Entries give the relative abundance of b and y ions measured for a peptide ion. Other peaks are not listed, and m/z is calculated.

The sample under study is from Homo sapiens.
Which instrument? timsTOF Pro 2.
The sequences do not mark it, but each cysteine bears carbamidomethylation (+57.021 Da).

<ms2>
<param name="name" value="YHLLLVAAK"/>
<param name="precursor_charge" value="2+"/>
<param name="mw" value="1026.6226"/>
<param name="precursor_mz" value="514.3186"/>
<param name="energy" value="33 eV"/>
<peak_mz>218.150 289.187 301.130 388.255 414.214 501.340 527.298 614.424 640.382 727.508 739.450 810.487 864.567 881.524</peak_mz>
<rel>489 564 542 387 408 285 473 591 714 999 370 322 435 172</rel>
<annotation>"y2" "y3" "b2" "y4" "b3" "y5" "b4" "y6" "b5" "y7" "b6" "b7" "y8" "b8"</annotation>
</ms2>

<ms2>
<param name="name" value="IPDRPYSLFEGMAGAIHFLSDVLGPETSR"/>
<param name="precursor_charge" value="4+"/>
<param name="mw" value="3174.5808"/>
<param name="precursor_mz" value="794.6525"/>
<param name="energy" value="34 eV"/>
<peak_mz>295.151 323.661 380.203 471.756 492.241 545.290 589.294 609.811 638.322 646.315 660.843 703.842 739.361 759.400 785.915 803.390 829.420 849.944 858.468 885.463 942.504 950.983 973.495 979.494 1044.015 1060.527 1089.573 1102.054 1117.549 1159.567 1209.102 1218.615 1265.644 1457.738</peak_mz>
<rel>905 724 999 562 468 668 475 599 787 812 56 687 368 431 431 774 212 587 475 443 319 325 293 437 687 375 350 549 649 331 580 125 818 368</rel>
<annotation>"y5^2" "y6^2" "y7^2" "b8^2" "y4" "b9^2" "y5" "b10^2" "b11^2" "y6" "y12^2" "b12^2" "b13^2" "y7" "y14^2" "b15^2" "b7" "y16^2" "y8" "y17^2" "b8" "y18^2" "y9" "y19^2" "y20^2" "y10" "b9" "b20^2" "y21^2" "b21^2" "b22^2" "b10" "b23^2" "y13"</annotation>
</ms2>

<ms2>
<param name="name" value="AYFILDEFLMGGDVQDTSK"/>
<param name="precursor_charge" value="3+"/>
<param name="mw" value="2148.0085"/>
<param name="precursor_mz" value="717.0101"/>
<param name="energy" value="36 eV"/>
<peak_mz>453.712 519.232 677.346 792.373 849.395 852.414 906.416 999.482 1037.457 1112.566 1150.541</peak_mz>
<rel>675 999 535 367 167 49 437 275 221 162 313</rel>
<annotation>"y9^2" "y10^2" "y6" "y7" "y8" "b7" "y9" "b8" "y10" "b9" "y11"</annotation>
</ms2>

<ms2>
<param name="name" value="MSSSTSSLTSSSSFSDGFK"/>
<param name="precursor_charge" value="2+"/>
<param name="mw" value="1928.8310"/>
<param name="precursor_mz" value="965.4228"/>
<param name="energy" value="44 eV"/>
<peak_mz>219.080 494.192 553.262 700.330 781.340 787.362 874.394 882.387 961.426 1048.458 1149.506 1262.590 1349.622 1436.654</peak_mz>
<rel>623 480 671 551 312 807 616 360 999 304 655 272 320 424</rel>
<annotation>"b2" "b5" "y5" "y6" "b8" "y7" "y8" "b9" "y9" "y10" "y11" "y12" "y13" "y14"</annotation>
</ms2>

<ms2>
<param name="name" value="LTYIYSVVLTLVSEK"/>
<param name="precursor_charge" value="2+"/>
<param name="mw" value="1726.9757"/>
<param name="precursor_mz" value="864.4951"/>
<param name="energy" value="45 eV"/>
<peak_mz>276.155 363.187 378.202 462.256 491.286 575.340 654.350 676.388 741.382 789.472 840.450 888.540 939.519 987.608 1052.603 1074.641 1237.704 1350.788 1513.851</peak_mz>
<rel>284 338 151 444 821 200 111 577 320 475 302 999 271 306 182 551 471 213 351</rel>
<annotation>"y2" "y3" "b3" "y4" "b4" "y5" "b5" "y6" "b6" "y7" "b7" "y8" "b8" "y9" "b9" "y10" "y11" "y12" "y13"</annotation>
</ms2>

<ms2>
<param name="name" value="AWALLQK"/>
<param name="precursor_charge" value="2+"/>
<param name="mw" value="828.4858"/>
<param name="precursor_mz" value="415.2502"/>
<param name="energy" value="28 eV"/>
<peak_mz>388.255 442.245 501.340 572.377 758.456</peak_mz>
<rel>363 237 426 999 551</rel>
<annotation>"y3" "b4" "y4" "y5" "y6"</annotation>
</ms2>

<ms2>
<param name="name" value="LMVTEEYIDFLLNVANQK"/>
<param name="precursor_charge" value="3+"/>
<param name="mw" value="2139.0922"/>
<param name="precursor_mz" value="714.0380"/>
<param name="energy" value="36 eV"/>
<peak_mz>344.200 389.214 450.269 460.251 559.320 673.363 703.333 786.447 866.396 899.531 948.491 1046.599 1094.507 1161.626 1241.576 1467.744</peak_mz>
<rel>57 459 565 666 289 999 220 659 722 502 760 364 358 163 346 289</rel>
<annotation>"b3" "y3" "y8^2" "y4" "y5" "y6" "b6" "y7" "b7" "y8" "y16^2" "y9" "b9" "y10" "b10" "b12"</annotation>
</ms2>

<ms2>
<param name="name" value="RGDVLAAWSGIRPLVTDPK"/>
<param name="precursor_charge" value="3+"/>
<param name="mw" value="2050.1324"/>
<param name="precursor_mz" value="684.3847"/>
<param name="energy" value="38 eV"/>
<peak_mz>244.166 329.157 359.193 428.225 541.309 548.330 559.309 563.804 612.346 641.854 683.383 684.885 746.923 769.445 796.457 846.981 869.463 904.494 919.512 925.547 956.495 1013.516 1095.652 1126.600 1182.684</peak_mz>
<rel>999 107 184 322 100 211 169 193 141 280 161 22 107 221 161 96 117 486 119 120 130 98 113 132 106</rel>
<annotation>"y2" "b3" "y3" "b4" "b5" "y10^2" "y5" "b11^2" "b6" "b12^2" "b7" "y12^2" "b14^2" "y7" "b15^2" "b16^2" "b8" "b17^2" "y17^2" "y8" "b9" "b10" "y10" "b11" "y11"</annotation>
</ms2>

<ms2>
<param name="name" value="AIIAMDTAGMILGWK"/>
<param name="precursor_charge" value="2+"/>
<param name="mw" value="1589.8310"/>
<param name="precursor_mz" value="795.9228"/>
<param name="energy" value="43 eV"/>
<peak_mz>298.213 333.192 369.250 390.214 500.290 503.298 616.382 716.365 747.422 787.402 804.444 844.423 875.481 976.528 1091.555 1222.596 1293.633 1406.717</peak_mz>
<rel>951 470 619 703 322 999 645 375 418 354 714 264 412 936 275 322 322 180</rel>
<annotation>"b3" "y2" "b4" "y3" "b5" "y4" "y5" "b7" "y6" "b8" "y7" "b9" "y8" "y9" "y10" "y11" "y12" "y13"</annotation>
</ms2>

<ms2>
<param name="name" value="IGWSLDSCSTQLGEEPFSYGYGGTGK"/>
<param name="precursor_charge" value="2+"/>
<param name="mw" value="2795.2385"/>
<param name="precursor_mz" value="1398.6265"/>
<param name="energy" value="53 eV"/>
<peak_mz>357.192 419.225 444.224 582.288 639.310 672.335 759.367 802.373 889.405 919.398 1036.473 1133.526 1235.536 1348.620 1391.611 1448.633 1663.727</peak_mz>
<rel>999 558 658 708 782 641 583 458 724 508 508 658 416 366 166 166 450</rel>
<annotation>"b3" "y5" "b4" "y6" "y7" "b6" "b7" "y8" "y9" "b8" "y10" "y11" "b11" "b12" "y13" "y14" "b15"</annotation>
</ms2>